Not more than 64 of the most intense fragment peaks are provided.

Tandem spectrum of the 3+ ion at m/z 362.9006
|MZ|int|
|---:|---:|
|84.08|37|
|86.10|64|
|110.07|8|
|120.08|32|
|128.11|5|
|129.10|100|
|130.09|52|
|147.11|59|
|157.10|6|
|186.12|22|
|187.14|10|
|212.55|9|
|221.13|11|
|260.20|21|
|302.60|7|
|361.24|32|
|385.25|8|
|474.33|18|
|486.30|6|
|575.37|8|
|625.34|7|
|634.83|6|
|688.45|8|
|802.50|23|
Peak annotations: 147.11 y(1); 260.20 y(2); 361.24 y(3); 474.33 y(4); 575.37 y(5); 688.45 y(6); 802.50 y(7); 157.10 b(2); 130.09 y(1)-NH3; 129.10 a(2); 186.12 int. GK; 84.08 K-NH3 immonium; 86.10 L/I immonium
Peptide candidates: {"VGKNLTLTLK": "99%"}
Modifications: none; Formula: C49H91N13O14; Monoisotopic mass: 1085.6808 Da; Precursor error: -0.8 ppm; Explained intensity: 80%; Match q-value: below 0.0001; Protein: Small ribosomal subunit protein uS8 (rpsH, A0A4Y4B6G3); Position in protein: 56-65

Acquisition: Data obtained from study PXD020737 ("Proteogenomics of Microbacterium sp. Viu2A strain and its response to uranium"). This one is from Microbacterium sp. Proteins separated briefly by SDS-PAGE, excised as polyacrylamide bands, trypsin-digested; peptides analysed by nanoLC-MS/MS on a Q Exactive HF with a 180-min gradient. Recorded for this sample: strain: Viu2A. Proteins were proteolysed with trypsin. Which instrument? Q Exactive HF.